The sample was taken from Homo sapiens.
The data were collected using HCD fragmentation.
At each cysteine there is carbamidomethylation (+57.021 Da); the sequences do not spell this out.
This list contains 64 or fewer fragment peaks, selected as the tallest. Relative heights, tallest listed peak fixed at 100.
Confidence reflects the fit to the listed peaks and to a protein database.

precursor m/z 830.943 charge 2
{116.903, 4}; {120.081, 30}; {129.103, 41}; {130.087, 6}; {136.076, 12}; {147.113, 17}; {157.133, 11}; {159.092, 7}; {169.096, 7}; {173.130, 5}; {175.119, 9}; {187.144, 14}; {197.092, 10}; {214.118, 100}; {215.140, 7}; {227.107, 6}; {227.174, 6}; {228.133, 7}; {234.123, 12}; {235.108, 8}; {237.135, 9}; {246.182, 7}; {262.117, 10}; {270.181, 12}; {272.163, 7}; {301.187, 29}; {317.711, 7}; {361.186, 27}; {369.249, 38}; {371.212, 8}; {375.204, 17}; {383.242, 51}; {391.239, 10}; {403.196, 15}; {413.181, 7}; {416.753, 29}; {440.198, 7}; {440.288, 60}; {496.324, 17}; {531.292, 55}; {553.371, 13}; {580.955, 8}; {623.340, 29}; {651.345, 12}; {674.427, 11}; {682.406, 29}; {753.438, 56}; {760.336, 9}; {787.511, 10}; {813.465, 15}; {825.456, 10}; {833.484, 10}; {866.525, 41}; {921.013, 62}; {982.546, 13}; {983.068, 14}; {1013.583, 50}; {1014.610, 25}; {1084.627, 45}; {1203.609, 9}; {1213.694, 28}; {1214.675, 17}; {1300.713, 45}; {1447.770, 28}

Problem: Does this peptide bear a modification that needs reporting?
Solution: Modifications to report: none.

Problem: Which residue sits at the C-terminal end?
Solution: Lysine, symbol K.

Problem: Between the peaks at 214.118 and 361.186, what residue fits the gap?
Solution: The interval measures 147.068 and matches phenylalanine (F), residue mass 147.068.

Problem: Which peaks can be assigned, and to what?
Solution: {"120.08": "immonium F", "129.10": "y(1)-H2O", "130.09": "y(1)-NH3", "147.11": "y(1)", "159.09": "immonium W", "197.09": "b(2)-NH3", "214.12": "b(2)", "234.12": "int NF-CO", "235.11": "int FS", "237.14": "int HV", "246.18": "y(2)", "262.12": "int NF", "361.19": "b(3)", "383.24": "y(3)", "496.32": "y(4)", "682.41": "y(5)", "753.44": "y(6)", "866.53": "y(7)", "1013.58": "y(8)", "1084.63": "y(9)", "1213.69": "y(10)", "1300.71": "y(11)", "1447.77": "y(12)"}

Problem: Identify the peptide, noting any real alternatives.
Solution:
  VNFSEAFIAWIHVK (99%)

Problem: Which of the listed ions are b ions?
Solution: b2 and b3.

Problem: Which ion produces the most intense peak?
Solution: At m/z 214.118 the ion is b(2), which denotes the first 2 residues (VN), charge 1+.

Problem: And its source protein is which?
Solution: V-type proton ATPase subunit C 1 (ATP6V1C1, P21283), residues 285 to 298.